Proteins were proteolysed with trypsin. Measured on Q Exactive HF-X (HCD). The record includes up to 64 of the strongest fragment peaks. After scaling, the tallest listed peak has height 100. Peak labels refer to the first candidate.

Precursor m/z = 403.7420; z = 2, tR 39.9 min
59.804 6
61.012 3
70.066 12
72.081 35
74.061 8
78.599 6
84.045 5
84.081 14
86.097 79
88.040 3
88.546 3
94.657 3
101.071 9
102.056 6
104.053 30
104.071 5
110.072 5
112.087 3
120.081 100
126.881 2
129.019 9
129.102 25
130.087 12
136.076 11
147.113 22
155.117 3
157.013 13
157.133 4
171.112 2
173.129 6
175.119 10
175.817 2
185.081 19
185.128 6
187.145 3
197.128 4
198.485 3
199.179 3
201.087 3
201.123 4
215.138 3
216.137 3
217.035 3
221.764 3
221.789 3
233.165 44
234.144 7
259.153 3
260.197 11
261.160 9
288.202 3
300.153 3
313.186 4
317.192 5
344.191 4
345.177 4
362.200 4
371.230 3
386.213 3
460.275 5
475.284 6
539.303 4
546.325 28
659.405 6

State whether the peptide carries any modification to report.
No, none to report.

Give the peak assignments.
m/z 84.045: imm Q-NH3
m/z 84.081: imm K-NH3
m/z 86.097: imm L/I
m/z 101.071: imm Q
m/z 120.081: imm F
m/z 129.102: y1-H2O
m/z 130.087: y1-NH3
m/z 147.113: y1
m/z 157.133: internal-LA-CO
m/z 185.128: internal-LA
m/z 216.137: y2-H2O
m/z 233.165: a2
m/z 234.144: y2
m/z 261.160: b2
m/z 313.186: internal-ALQ
m/z 344.191: y3-H2O
m/z 345.177: y3-NH3
m/z 362.200: y3
m/z 475.284: y4
m/z 546.325: y5
m/z 659.405: y6

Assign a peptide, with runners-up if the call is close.
FLALQSK
Match confidence: near certain, 99%

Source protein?
E3 SUMO-protein ligase NSE2 (NSMCE2, Q96MF7), residues 108 to 114.